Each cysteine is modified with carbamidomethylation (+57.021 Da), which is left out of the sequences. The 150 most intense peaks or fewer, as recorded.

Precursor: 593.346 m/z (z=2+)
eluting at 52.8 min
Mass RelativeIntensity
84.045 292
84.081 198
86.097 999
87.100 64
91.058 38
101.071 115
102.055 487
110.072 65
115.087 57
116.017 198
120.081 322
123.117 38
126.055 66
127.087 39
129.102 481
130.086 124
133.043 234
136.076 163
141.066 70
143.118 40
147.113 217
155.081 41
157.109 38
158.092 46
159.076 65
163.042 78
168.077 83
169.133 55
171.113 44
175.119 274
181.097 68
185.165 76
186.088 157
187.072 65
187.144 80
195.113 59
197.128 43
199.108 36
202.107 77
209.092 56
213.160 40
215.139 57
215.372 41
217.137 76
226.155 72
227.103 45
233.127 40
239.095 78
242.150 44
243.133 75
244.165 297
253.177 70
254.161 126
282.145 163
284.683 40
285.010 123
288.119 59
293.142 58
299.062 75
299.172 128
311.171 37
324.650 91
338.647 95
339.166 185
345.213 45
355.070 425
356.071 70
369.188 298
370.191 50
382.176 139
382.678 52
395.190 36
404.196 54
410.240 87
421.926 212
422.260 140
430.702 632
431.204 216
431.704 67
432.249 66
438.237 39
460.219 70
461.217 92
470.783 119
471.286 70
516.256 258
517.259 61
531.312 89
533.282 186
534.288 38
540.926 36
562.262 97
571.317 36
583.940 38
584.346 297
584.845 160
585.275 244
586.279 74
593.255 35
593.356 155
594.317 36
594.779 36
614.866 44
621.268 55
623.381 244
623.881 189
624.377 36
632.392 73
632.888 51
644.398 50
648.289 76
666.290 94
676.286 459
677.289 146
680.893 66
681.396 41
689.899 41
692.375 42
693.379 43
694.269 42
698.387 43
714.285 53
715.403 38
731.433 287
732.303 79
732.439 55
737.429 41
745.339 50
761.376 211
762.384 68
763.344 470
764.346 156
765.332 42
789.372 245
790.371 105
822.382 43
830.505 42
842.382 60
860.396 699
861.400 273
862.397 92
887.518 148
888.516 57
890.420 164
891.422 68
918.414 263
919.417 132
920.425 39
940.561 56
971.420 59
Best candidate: QGLGVSIVSTPK 99%
Molecular formula: C52H92N14O17 | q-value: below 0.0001 | Precursor neutral mass: 1184.677 Da
Identified fragments:
Imm-Q-NH3: 84.045
Imm-K-NH3: 84.081
Imm-L/I: 86.097
Imm-L/I iso1: 87.100
a(1)+: 101.071
y(1)-H2O+: 129.102
y(1)-NH3+: 130.086
y(1)+: 147.113
a(2)+: 158.092
b(2)-H2O+: 168.077
b(2)+: 186.088
y(2)-H2O+: 226.155
y(2)+: 244.165
b(3)-NH3+: 282.145
b(3)+: 299.172
b(4)-NH3+: 339.166
y(3)+: 345.213
y(4)+: 432.249
b(5)-NH3+: 438.237
y(5)+: 531.312
prec-H2O++: 584.346
prec-H2O++ iso1: 584.845
y(6)+: 644.398
y(7)+: 731.433
y(7)+ iso1: 732.439
y(8)+: 830.505
y(9)+: 887.518
y(9)+ iso1: 888.516

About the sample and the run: Cleaved with trypsin. Acquisition details: instrument Q Exactive HF-X, fragmentation HCD.